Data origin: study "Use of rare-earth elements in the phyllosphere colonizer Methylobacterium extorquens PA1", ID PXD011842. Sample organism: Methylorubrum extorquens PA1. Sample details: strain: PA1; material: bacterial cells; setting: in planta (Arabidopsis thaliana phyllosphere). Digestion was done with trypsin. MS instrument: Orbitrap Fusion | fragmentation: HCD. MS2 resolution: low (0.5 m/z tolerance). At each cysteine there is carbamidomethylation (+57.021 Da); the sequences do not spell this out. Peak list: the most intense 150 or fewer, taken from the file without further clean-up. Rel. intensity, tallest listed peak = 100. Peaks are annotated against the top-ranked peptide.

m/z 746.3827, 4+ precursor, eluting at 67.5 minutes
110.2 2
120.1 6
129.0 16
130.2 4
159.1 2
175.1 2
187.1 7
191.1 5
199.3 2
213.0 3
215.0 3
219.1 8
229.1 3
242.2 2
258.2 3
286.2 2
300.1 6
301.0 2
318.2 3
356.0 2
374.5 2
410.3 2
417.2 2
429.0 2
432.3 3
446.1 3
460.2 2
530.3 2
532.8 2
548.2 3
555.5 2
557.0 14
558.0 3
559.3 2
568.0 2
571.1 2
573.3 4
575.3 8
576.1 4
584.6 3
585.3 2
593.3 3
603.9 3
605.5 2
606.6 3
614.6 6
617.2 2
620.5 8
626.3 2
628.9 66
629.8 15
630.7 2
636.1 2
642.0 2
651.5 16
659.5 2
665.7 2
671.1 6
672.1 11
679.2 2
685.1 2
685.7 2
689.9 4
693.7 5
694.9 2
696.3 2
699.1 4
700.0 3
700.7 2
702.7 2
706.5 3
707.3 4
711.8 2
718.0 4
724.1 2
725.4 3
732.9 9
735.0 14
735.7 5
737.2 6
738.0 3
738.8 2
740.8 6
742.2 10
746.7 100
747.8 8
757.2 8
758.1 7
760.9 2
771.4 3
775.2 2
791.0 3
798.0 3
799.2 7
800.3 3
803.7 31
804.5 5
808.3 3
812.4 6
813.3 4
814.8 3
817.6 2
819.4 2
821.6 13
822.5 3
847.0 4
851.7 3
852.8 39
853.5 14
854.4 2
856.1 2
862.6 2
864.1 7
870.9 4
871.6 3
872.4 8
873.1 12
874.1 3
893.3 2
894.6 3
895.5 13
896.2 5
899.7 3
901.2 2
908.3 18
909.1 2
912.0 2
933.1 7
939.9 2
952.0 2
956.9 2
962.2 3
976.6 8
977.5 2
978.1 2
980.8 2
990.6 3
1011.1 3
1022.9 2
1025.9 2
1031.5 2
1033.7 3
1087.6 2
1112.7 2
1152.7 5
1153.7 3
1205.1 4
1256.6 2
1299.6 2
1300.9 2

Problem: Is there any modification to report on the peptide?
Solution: No.

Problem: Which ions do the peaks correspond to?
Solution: 175.1: y1 +R, 432.3: y3 +AW, 1256.6: y10, 628.9: y10++, 735.0: y12++ +PD, 799.2: y13++ +K, 872.4: y14++ +F, 908.3: y15++ +A, 976.6: y16++ +H, 651.5: y16+++, 732.9: y18+++ +MI, 803.7: y20+++ +PD, 852.8: y21+++ +F, 895.5: y22+++ +K, 933.1: y23+++ +I, 187.1: b2 +DA, 300.1: b3 +I, 575.3: b5 +KF, 1031.5: b9, 620.5: b11++ +HA, 864.1: b15++, 742.2: p-H2O++++, 120.1: immonium F

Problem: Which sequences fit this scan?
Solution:
1. DAIKFPDMIHAFKPDPVTNRQEAWR (confident)

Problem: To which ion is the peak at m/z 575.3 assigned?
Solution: At m/z 575.3 the ion is b5, which denotes the first 5 residues (DAIKF), charge 1+.

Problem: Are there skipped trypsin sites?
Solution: n = 2; after K4 and R20.

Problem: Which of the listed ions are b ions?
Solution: b2, b3, b5, b9, b11 and b15.